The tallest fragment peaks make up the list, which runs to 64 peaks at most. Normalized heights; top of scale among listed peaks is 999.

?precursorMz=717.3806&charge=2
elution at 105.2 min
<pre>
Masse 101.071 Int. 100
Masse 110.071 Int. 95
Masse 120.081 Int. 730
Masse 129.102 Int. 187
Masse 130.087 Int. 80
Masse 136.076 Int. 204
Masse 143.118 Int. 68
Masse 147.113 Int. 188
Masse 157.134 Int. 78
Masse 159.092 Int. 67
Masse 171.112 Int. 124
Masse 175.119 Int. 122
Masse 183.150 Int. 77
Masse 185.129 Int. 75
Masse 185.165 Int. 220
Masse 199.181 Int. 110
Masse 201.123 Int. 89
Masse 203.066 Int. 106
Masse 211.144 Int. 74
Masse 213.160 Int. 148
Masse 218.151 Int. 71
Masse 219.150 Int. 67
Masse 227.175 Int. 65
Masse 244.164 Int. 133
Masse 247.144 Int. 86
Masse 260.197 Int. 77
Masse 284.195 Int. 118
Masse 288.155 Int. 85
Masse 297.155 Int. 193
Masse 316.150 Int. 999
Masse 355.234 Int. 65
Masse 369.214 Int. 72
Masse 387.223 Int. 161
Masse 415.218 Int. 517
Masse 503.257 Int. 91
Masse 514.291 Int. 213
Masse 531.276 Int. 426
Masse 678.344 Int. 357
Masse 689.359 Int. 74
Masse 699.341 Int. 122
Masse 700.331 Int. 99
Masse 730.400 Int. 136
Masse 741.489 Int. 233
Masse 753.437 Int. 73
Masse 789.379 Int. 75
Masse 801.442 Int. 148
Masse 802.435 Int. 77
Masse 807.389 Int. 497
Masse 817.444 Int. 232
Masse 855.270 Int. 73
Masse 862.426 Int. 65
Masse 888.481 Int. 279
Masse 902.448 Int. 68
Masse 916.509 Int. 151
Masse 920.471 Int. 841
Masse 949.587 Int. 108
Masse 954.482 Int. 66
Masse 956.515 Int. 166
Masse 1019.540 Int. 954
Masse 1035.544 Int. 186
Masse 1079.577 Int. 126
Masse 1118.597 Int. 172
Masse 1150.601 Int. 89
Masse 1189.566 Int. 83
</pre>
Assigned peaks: y1 +K 147.11, y2 +A 218.15, y5 +PSE 531.28, y6 +F 678.34, y7 +E 807.39, y8 +I 920.47, y9 +V 1019.54, b2 +SD 203.07, b3 +L 316.15, b4 +V 415.22, b5 +V 514.29, y1-H2O 129.10, y1-NH3 130.09, y2-NH3 201.12, y7-H2O 789.38, a3 288.16, a4 387.22, int LV-CO 185.17, int LV 213.16, immonium F 120.08
Match: SDLVVIEFPSEAK (confident)
Mods: none | Formula: C65H104N14O22 | Error: +1.2 ppm | Intensity explained: 58% | From protein: DUF1269 domain-containing protein (pRL100022, Q1M8A5) | Taxon: Rhizobium johnstonii | Precursor neutral mass: 1432.747 Da
Probably co-isolated: VALAYVSGLGDLAGK (2+, m/z 717.41): b2 171.11, b3 284.20, b4 355.23, y9 817.44, y10 916.51, y11 1079.58

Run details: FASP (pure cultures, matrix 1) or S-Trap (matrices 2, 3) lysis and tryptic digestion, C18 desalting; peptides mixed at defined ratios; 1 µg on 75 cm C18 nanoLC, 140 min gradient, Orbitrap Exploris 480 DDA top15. Proteolytic enzyme: trypsin. Acquisition details: instrument Orbitrap Exploris 480, fragmentation HCD.